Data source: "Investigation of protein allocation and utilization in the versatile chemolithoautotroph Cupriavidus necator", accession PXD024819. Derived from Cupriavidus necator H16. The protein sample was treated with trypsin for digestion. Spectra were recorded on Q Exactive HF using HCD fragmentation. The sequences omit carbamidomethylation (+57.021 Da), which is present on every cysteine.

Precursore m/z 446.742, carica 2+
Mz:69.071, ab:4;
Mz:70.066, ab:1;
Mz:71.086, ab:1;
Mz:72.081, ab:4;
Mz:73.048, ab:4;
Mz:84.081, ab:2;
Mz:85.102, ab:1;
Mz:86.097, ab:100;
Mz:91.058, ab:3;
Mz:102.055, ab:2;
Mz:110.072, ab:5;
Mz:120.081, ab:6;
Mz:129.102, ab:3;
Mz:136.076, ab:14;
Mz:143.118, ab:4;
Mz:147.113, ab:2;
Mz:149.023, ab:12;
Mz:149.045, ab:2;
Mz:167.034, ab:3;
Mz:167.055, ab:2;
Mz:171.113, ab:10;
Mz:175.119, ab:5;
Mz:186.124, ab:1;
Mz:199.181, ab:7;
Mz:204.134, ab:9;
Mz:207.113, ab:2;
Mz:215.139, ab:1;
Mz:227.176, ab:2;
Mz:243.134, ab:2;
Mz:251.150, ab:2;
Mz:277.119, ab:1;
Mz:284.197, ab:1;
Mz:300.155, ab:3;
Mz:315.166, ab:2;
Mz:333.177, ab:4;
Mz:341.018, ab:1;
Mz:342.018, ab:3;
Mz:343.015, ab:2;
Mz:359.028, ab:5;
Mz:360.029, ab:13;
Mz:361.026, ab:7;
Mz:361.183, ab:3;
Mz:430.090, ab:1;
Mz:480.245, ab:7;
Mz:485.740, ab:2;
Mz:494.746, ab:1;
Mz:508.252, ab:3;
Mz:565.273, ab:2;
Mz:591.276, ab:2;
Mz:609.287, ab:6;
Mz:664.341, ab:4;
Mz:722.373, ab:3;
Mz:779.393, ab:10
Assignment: IGLEFEGK
Probability: 99%
Alternative assignments: nothing close
Calculated monoisotopic mass: 891.4702 Da; Explained intensity: 60%; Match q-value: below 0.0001; Source protein: Ribosome maturation factor RimP (rimP, Q0K9B7); Position in protein: 121-128; Organism: Cupriavidus necator
Peak identities: 86.097: L/I immonium; 171.113: b(2); 779.393: y(7); 204.134: y(2); 480.245: y(4); 609.287: y(5); 120.081: F immonium; 143.118: a(2); 333.177: y(3); 722.373: y(6); 129.102: y(1)-H2O; 300.155: int GLE; 315.166: y(3)-H2O; 84.081: K-NH3 immonium; 243.134: int LE; 147.113: y(1); 591.276: y(5)-H2O; 102.055: E immonium; 277.119: int EF; 215.139: int LE-CO; 186.124: y(2)-H2O; 284.197: b(3)